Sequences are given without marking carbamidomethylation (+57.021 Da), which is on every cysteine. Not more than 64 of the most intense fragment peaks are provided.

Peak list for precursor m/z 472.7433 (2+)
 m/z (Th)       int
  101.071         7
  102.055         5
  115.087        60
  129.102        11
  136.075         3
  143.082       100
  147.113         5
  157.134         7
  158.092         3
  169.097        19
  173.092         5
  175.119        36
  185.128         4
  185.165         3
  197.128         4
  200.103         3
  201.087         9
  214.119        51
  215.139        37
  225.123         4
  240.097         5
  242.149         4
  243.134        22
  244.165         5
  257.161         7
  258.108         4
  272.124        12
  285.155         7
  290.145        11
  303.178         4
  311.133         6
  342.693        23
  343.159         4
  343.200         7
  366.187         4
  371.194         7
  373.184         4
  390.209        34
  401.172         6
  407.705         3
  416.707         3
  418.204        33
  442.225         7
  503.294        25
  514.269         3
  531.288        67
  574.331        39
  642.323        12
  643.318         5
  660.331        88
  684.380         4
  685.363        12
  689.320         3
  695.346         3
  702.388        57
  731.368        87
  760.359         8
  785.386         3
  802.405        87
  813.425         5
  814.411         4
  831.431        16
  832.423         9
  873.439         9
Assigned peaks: y1 +R at 175.119, y2 +D at 290.145, y3 +Q at 418.204, y4 +L at 531.288, y5 +E at 660.331, y6 +A at 731.368, y6(2+) at 366.187, y7 +A at 802.405, y8 +A at 873.439, b2 +AA at 143.082, b3 +A at 214.119, b4 +A at 285.155, y1-NH3 at 158.092, y5-H2O at 642.323, a2 at 115.087, a4 at 257.161, internal AE-CO at 173.092, internal AE at 201.087, internal EL-CO at 215.139, internal EL-H2O at 225.123, internal LQ at 242.149, internal EL at 243.134, internal AAE at 272.124, internal AAAE at 343.159, internal ELQ at 371.194, Imm-Q at 101.071, Imm-E at 102.055
Peptide call: AAAAELQDR
Est. probability: 99%
Could also be: none in contention
Modified residues: none
Molecular formula: C38H65N13O15
Calculated mass: 943.4723 Da
Error: -0.3 ppm
Matched intensity: 68%
Residues the ladder does not order: none

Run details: MS2 fragmentation method: HCD. Material: synthetic peptides.